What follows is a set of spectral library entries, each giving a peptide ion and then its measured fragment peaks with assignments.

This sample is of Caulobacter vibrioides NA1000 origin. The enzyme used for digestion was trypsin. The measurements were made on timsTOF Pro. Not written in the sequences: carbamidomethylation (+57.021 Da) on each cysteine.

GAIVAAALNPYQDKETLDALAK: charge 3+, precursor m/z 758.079
214.114 19
242.150 99 b3
271.138 19
284.188 51
299.174 38 internal ALN
313.185 59 internal VAAA
313.224 36 y3-H2O
327.202 28 internal AAAL
327.236 22
331.232 43 y3
339.242 35
341.218 46 b4
342.215 36
354.184 45
356.232 28
367.234 50
370.210 56 internal AALN
384.221 29
384.231 36
384.262 79 y4-H2O
389.182 24 internal PYQ
402.269 92 y4
412.257 124 b5
426.271 23
427.265 37
438.268 28
441.246 71
454.265 21
455.303 39
483.291 89 b6
504.210 43 internal PYQD
517.298 69 y5
523.292 22
540.306 46
554.332 115 b7
596.379 30
667.415 43 b8
697.867 22 y12^2
795.901 25
859.951 104 y15^2
860.454 167 y15^2 M+1
879.951 30
968.522 66
991.521 26
1073.583 24
1104.598 34
1231.660 52 y11
1401.710 19
1491.771 382 y13
1530.751 31
1587.798 58 y14-H2O
1605.814 341 y14
1729.883 24
1756.876 62
1771.889 61
1784.929 35
1789.935 590 y16
1842.946 62 y17-H2O
1860.975 786 y17
1914.988 75 y18-NH3
1931.086 22
1932.011 1000 y18
1968.014 100
2031.080 631 y19
Probability: 99%

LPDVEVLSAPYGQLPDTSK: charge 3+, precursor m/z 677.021
215.100 47
312.153 47 internal PDV
318.143 38 internal PYG
319.118 71
384.224 40
393.219 30
411.229 35
414.705 45 y8-NH3^2
423.715 39
446.207 56 internal PYGQ
448.938 30
450.211 49 y4
497.244 31
511.291 38
511.778 42
514.256 30
540.272 53
542.874 35
546.255 28
547.269 541 y5
559.290 32 internal PYGQL
560.282 29
583.098 29
589.305 32
599.576 36
606.221 42
619.172 32
628.006 47
630.338 38
633.662 35
653.351 152 b6
660.364 106 y6
671.014 39 prec-H2O^3
673.599 58
692.861 34
710.369 32
711.420 30
716.307 44
724.374 76
725.397 57
739.441 40
740.333 30
741.389 37
766.443 171 b7
771.371 34
793.425 53
807.892 34
812.430 38
821.865 36
835.458 55 b8-H2O
845.431 232 y8
853.472 84 b8
856.373 29
856.470 31
880.391 31
897.943 33
902.866 38
906.492 99 b9-H2O
911.451 32
924.506 138 b9
1008.506 49 y9
1009.511 61 y9 M+1
1081.565 48
1105.553 1000 y10
Probability: 99%

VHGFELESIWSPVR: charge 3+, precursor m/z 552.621
233.165 82
237.136 45 b2
285.164 30
314.162 42 y5-NH3^2
320.172 33
328.689 31
342.184 43 b6^2
354.211 120 y3-NH3
371.239 296 y3
391.237 72
396.096 51
413.227 38
423.210 32 b4-H2O
440.263 66 y4-H2O
447.234 34
458.271 264 y4
478.214 32
488.287 348
488.314 31
490.292 31
513.768 30
538.275 39
543.256 49
548.622 31
568.321 70
570.270 209 b5
574.814 30
615.312 37
626.355 34
627.323 63 y5-NH3
638.328 37
638.350 35
644.352 1000 y5
652.315 61
654.286 34
654.349 131
665.348 32 b6-H2O
683.350 237 b6
684.405 44
695.330 30
700.361 169
706.332 36
714.331 51
715.917 38
716.329 46
724.344 32
743.421 35
757.432 167 y6
782.344 38
800.350 32
812.399 222 b7
829.421 38
844.460 43 y7
845.471 139
871.424 45
881.423 212 b8-H2O
883.417 61
899.430 154 b8
912.451 54
935.453 34
976.478 170
995.511 155
1012.520 63 b9
1165.608 95
Probability: 99%